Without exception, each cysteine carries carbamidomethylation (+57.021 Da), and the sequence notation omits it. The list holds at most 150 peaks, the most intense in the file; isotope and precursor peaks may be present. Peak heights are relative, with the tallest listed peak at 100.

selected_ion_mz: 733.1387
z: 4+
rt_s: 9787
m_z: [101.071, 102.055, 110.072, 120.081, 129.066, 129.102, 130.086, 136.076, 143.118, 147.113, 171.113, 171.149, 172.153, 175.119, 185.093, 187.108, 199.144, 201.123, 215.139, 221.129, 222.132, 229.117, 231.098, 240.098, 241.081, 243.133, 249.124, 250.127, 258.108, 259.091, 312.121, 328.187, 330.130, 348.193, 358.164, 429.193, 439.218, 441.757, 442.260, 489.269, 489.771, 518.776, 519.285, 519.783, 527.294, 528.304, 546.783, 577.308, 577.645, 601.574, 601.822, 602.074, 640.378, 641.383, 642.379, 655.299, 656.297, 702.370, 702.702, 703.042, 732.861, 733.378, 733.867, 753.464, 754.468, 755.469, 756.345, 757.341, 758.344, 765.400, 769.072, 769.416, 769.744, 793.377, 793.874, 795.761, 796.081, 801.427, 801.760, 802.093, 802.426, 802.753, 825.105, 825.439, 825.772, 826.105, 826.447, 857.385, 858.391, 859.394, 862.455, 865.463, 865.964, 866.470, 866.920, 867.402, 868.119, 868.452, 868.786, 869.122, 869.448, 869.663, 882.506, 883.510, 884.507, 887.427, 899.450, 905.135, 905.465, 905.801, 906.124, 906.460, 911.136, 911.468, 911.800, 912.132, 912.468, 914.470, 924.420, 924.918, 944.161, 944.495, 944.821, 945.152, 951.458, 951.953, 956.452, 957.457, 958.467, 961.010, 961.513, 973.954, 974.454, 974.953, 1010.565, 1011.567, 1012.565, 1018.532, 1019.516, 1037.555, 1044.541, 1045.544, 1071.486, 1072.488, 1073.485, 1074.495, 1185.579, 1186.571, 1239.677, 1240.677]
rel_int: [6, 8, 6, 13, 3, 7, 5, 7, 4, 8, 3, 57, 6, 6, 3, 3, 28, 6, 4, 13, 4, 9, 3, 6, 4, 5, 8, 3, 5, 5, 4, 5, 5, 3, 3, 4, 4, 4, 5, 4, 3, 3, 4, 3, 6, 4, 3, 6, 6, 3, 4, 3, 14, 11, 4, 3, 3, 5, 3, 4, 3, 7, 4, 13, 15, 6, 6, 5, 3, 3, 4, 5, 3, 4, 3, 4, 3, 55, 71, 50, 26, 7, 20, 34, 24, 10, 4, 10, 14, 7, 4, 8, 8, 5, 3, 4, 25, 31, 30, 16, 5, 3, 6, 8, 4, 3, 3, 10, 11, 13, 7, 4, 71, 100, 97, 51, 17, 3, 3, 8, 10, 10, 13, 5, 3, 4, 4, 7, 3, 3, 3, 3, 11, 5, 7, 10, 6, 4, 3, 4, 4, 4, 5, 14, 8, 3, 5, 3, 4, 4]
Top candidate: VVEEAPSIFLDAETRRAMGEQAVALAR (0.85)
Mods: none
Monoisotopic mass: 2928.5127 Da
Matched intensity: 63%
Protein match: Propionyl-CoA carboxylase alpha chain, mitochondrial (PCCA, P05165)
Residues: 299-325
Peaks accounted for: 175.12 -> y1, 865.46 -> y16^2+, 577.31 -> y16^3+, 702.37 -> y19^3+, 769.07 -> y21^3+, 801.43 -> y22^3+, 825.11 -> y23^3+, 868.12 -> y24^3+, 911.14 -> y25^3+, 944.16 -> y26^3+, 199.14 -> b2, 328.19 -> b3, 825.44 -> b8, 914.47 -> y17-NH3^2+, 1044.54 -> y19-NH3^2+, 439.22 -> b4-H2O, 171.15 -> a2, 143.12 -> internal AV-CO, 171.11 -> internal AV, 185.09 -> internal PS, 201.12 -> internal SI, 229.12 -> internal VE, 231.10 -> internal ET, 240.10 -> internal EQ-H2O, 241.08 -> internal EE-H2O, 258.11 -> internal EQ, 259.09 -> internal EE, 312.12 -> internal EEA-H2O, 330.13 -> internal EEA, 348.19 -> internal SIF, 358.16 -> internal VEE, 489.27 -> internal IFLD, 101.07 -> imm. Q, 102.06 -> imm. E, 120.08 -> imm. F, 172.15 -> a2 M+1, 577.65 -> y16^3+ M+1, 702.70 -> y19^3+ M+1, 703.04 -> y19^3+ M+2, 801.76 -> y22^3+ M+1, 802.09 -> y22^3+ M+2, 802.43 -> y22^3+ M+3, 826.45 -> b8 M+1, 865.96 -> y16^2+ M+1, 866.47 -> y16^2+ M+2, 868.45 -> y24^3+ M+1, 868.79 -> y24^3+ M+2, 869.12 -> y24^3+ M+3, 911.47 -> y25^3+ M+1, 911.80 -> y25^3+ M+2, 912.13 -> y25^3+ M+3, 944.50 -> y26^3+ M+1, 944.82 -> y26^3+ M+2, 945.15 -> y26^3+ M+3

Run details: Species: Homo sapiens. Peptides were produced with trypsin as the protease. Fragmentation = HCD.